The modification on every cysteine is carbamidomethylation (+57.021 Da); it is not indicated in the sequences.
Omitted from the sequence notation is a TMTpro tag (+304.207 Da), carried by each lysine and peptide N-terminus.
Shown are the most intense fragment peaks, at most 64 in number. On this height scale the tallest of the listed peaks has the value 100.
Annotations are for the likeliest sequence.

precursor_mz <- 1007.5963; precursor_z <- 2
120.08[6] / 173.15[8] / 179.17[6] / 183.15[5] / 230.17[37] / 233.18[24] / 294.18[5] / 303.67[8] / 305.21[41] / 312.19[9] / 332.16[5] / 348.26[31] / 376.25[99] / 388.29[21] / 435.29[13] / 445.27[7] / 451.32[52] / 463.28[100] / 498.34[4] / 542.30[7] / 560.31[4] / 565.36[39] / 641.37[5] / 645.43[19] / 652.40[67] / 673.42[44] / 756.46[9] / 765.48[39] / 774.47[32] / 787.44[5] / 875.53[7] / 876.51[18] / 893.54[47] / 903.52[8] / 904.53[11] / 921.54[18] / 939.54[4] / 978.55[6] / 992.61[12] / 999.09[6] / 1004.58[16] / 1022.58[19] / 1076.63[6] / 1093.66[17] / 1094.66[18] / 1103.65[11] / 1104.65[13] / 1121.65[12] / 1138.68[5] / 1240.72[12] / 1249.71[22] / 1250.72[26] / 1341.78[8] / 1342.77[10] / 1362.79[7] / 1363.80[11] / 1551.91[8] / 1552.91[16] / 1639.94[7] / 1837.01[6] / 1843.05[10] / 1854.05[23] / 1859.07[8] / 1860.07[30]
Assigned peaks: y(1) 451.32, y(2) 565.36, y(3) 652.40, y(4) 765.48, y(5) 893.54, y(6) 992.61, y(7) 1093.66, y(8) 1240.72, y(9) 1341.78, y(11) 1551.91, b(1) 376.25, b(2) 463.28, b(4) 673.42, b(5) 774.47, b(6) 921.54, b(7) 1022.58, b(8) 1121.65, b(9) 1249.71, b(10) 1362.79, y(5)-H2O 875.53, y(5)-NH3 876.51, y(7)-NH3 1076.63, b(2)-H2O 445.27, b(5)-H2O 756.46, b(6)-H2O 903.52, b(7)-H2O 1004.58, b(8)-H2O 1103.65, a(1) 348.26, a(2) 435.29, a(4) 645.43, int PLT-H2O 294.18, int PLT 312.19, int PLTFT 560.31, imm(F) 120.08, intact tag 305.21, y(7) iso1 1094.66, b(8)-H2O iso1 1104.65, b(9) iso1 1250.72, y(9) iso1 1342.77, b(10) iso1 1363.80
Proposed peptide: ASPLTFTVQLSNK (confidence 99%)
Modifications: only the fixed ones
Molecular formula: C79[13C]14H154N18[15N]4O26
Precursor error: +1.2 ppm
Backbone bonds with an ion: 11 of 12
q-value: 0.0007
Protein's organism: Homo sapiens
Stretches of unproven order: P3-L4

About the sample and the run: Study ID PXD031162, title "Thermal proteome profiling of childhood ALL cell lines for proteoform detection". The sample was taken from Homo sapiens. Thermal proteome profiling of 20 childhood B cell precursor acute lymphoblastic leukemia cell lines was used to detect functional proteoform groups from peptide melting curves and to link proteoform thermal stability to drug sensitivity. Each TMTpro 16-plex set combines eight heating temperatures (41–63 °C) of two cell lines and was deeply fractionated by HiRIEF before LC-MS/MS. Experimental condition: material: cells; health: childhood B cell precursor acute lymphoblastic leukemia; extract: soluble protein after heat treatment; fraction: 56. Digested with trypsin. Recorded with HCD fragmentation (instrument: Q Exactive HF).